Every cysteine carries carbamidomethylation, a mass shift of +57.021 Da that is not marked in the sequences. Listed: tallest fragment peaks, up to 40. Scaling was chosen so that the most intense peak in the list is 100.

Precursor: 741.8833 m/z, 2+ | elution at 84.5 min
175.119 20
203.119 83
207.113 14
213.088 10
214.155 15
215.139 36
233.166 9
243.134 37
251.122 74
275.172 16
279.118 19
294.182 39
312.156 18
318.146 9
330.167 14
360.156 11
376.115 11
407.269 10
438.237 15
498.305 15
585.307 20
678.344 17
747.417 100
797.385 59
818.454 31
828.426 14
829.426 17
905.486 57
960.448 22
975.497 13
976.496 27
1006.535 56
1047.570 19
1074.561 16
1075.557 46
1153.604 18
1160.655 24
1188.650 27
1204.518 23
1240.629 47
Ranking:
1. LESFTSAPFTVQR - high, 99%
Chemical formula: C67H103N17O21
Calculated monoisotopic mass: 1481.7514 Da
Precursor mass error: +0.4 ppm
Share of listed intensity explained: 38%
Labelled peaks:
747.417 y6
905.486 y8
1006.535 y9
1240.629 y11
243.134 b2
215.139 a2
818.454 y7
175.119 y1
312.156 b3-H2O
1153.604 y10
330.167 b3
Looks chimeric with: FMEDYPDFYGAK/2 at m/z 741.82, with y3 275.172, b2 279.118, y4 438.237, y5 585.307, y7 797.385, y8 960.448, y10 1204.518

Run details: Sample organism: Bombyx mori. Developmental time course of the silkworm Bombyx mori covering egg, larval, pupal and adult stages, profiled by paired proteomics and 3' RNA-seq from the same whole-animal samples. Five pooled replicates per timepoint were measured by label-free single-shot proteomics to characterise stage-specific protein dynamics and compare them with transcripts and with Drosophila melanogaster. Cryo-milled whole animals lysed in LDS/DTT, short NuPAGE gel run, in-gel trypsin digestion, C18 StageTips; 50 cm C18 nanoLC, Orbitrap Exploris 480, positive mode, top-20 DDA; MaxQuant LFQ. The sample: material: whole animal; time: pupa, day 3 post-pupation; stage: pupa. Digestion was done with trypsin. Spectra were recorded on Orbitrap Exploris 480 using HCD fragmentation.